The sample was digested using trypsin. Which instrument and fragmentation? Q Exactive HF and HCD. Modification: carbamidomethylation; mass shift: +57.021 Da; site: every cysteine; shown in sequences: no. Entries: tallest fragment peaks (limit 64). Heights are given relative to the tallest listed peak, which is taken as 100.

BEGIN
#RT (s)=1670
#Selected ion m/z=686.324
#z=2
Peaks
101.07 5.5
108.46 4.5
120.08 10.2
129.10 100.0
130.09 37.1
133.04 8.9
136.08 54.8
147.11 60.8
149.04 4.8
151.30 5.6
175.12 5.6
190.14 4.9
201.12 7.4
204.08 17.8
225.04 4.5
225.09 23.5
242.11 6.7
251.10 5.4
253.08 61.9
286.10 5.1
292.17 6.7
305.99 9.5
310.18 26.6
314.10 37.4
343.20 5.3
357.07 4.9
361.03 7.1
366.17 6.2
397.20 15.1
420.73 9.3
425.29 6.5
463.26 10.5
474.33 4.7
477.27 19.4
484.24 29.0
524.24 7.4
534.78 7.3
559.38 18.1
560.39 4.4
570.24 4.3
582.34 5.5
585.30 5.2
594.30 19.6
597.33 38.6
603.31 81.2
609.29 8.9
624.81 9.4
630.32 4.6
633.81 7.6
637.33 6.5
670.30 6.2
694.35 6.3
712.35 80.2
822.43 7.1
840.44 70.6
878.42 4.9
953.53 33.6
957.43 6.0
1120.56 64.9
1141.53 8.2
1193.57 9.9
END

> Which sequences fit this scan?
(+42.01)-M(+15.99)NDIKDLSSYK, confident

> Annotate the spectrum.
* 129.10 = y1-18
* 130.09 = y1-17
* 136.08 = imm Y
* 147.11 = y1
* 201.12 = int LS
* 251.10 = int SY
* 292.17 = y2-18
* 310.18 = y2
* 397.20 = y3
* 420.73 = y7^2
* 477.27 = y8^2
* 484.24 = y4
* 534.78 = y9^2
* 597.33 = y5
* 694.35 = y6-18
* 712.35 = y6
* 822.43 = y7-18
* 840.44 = y7
* 953.53 = y8
* 957.43 = b8-18

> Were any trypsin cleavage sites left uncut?
Yes: after K5 (1 in all).